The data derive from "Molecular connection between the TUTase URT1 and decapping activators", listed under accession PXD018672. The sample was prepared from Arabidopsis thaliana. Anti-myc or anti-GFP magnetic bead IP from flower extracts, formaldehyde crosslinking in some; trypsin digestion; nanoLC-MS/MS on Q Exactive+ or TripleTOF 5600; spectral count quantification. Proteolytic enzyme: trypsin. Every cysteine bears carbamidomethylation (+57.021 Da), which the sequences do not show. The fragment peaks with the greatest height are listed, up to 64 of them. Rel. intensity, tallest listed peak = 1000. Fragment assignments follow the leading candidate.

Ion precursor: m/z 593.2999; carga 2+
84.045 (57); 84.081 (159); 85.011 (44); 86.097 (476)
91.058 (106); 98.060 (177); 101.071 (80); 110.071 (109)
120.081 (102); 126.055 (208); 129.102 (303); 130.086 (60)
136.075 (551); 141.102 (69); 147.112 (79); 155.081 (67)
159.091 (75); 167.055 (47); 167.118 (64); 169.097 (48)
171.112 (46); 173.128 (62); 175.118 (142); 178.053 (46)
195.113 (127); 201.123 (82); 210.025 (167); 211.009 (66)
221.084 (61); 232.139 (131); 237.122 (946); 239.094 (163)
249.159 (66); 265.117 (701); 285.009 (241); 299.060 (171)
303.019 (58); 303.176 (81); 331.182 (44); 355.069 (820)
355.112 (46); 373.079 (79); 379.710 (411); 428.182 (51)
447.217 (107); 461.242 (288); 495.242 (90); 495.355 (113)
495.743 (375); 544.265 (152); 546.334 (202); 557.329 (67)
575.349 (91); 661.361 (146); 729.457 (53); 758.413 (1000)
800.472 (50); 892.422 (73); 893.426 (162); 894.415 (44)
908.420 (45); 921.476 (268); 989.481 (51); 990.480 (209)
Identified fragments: 175.12 y1 | 232.14 y2 | 546.33 y5 | 661.36 y6 | 331.18 y6++ | 758.41 y7 | 379.71 y7++ | 921.48 y8 | 461.24 y8++ | 265.12 b2 | 428.18 b3 | 237.12 a2 | 84.08 imm. K-NH3 | 136.08 imm. Y
Call: TYYPDSVKGR
Posterior probability: 99%
Modifications: none; Chemical formula: C53H80N14O17; Calculated mass: 1184.5826 Da; Error: +2.2 ppm; Bond coverage: 6 of 9; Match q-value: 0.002; Observed mass: 1184.585 Da